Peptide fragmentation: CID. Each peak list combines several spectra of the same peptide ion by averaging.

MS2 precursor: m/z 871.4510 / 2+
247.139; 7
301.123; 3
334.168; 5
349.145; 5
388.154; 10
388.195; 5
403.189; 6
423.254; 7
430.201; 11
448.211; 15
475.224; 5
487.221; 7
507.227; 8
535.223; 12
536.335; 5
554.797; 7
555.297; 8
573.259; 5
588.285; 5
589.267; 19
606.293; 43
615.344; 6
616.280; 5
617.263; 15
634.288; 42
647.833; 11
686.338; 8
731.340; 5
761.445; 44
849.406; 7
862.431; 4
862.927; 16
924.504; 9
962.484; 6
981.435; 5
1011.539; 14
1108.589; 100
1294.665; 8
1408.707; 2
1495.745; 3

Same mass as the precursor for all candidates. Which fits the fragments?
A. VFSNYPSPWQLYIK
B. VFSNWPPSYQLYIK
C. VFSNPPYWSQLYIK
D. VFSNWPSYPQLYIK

D, VFSNWPSYPQLYIK.

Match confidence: 99%
Interpreted peaks: 247.139 b2; 301.123 int(NW); 334.168 b3; 349.145 int(FSN); 388.154 int(SNW); 423.254 y3; 430.201 b4-H2O; 448.211 b4; 535.223 int(FSNW); 536.335 y4; 554.797 y9²⁺; 555.297 y9²⁺ 13C; 573.259 int(PSYPQ); 606.293 a5; 615.344 int(PQLYI); 616.280 b5-H2O; 617.263 b5-NH3; 634.288 b5; 647.833 y10²⁺; 686.338 int(PSYPQL); 731.340 b6; 761.445 y6; 862.431 parent-H2O²⁺; 862.927 parent-NH3²⁺; 924.504 y7; 981.435 b8; 1011.539 y8; 1108.589 y9; 1294.665 y10; 1408.707 y11; 1495.745 y12